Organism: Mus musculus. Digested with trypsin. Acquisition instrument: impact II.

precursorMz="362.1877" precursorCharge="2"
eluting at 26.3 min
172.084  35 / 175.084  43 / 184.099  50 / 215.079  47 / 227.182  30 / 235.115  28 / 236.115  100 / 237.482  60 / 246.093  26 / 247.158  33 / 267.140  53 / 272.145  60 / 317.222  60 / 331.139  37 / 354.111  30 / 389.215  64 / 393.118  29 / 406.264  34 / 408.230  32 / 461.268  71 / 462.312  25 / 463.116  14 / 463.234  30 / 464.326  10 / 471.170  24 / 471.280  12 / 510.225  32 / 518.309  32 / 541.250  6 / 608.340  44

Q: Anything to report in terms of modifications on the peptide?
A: No modifications to list.

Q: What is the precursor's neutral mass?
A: Multiplying (m/z − 1.00728) by 2 gives a neutral mass of 722.361 Da.

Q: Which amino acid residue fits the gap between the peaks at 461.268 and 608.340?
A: gap=147.072; residue=phenylalanine (F); residue mass=147.068

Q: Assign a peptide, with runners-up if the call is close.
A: DFGSGLK
Assignment confidence: high, 95%

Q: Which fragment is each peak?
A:
* 317.222 = y3
* 461.268 = y5
* 608.340 = y6